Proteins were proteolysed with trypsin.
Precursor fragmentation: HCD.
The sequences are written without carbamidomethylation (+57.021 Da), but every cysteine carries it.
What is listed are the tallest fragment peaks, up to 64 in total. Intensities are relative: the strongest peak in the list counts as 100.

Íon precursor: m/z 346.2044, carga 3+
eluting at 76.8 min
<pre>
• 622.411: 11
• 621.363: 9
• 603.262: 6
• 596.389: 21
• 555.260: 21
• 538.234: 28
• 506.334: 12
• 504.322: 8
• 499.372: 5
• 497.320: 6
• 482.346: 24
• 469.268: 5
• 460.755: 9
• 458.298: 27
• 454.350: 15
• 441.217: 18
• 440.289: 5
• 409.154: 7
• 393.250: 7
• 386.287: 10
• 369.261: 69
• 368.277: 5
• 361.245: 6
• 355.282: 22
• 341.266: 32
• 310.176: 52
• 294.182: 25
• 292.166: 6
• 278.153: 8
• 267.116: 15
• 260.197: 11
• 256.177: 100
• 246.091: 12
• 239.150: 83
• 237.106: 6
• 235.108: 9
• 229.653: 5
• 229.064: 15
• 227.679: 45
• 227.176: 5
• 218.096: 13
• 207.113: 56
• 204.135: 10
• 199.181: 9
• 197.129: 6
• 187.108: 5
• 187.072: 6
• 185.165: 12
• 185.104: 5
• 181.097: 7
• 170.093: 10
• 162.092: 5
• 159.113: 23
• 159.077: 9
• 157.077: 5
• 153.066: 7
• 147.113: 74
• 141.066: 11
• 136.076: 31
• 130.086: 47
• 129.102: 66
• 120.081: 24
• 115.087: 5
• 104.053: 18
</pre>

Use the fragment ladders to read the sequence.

The precursor appears at m/z 346.2044 with charge 3+; its neutral mass is 1035.591 Da.

y series, C-terminal end first, starting from the mass of water plus a proton (19.018):
y1 147.113: +128.095 = K
y2 310.176: +163.063 = Y
y3 441.217: +131.041 = M
y4 555.260: +114.043 = N
Delta mass, final y ion to intact peptide (MH+): 481.34 = an open gap

Series: b; read from: N-terminus; start: a proton (1.007):
b2 256.177: +255.170 = a gap, perhaps R + V
b3 369.261: +113.084 = L/I
b4 482.346: +113.085 = L/I
b5 596.389: +114.043 = N
From the last b ion up to MH+ less water: 422.20 = an open gap

Partial sequence: (255.170 Da)LLNMYK. Mass does not tell L from I, so L stands for either.

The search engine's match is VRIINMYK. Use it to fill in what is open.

VR weighs 255.170, for the gap of 255.170.
Peptide mass: 1035.590 Da (calculated).

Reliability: confident, 99%
Matched peaks:
256.177 → b2
239.150 → b2-17
147.113 → y1
369.261 → b3
129.102 → y1-18
310.176 → y2
130.086 → y1-17
341.266 → a3
136.076 → immonium Y
538.234 → y4-17
482.346 → b4
120.081 → b2-17^2
596.389 → b5
555.260 → y4
441.217 → y3
104.053 → immonium M
454.350 → a4
218.096 → int NM-28
246.091 → int NM
460.755 → y7-17^2
199.181 → int II-28
409.154 → int NMY
292.166 → y2-18
497.320 → int RIIN
469.268 → y7^2
227.176 → int II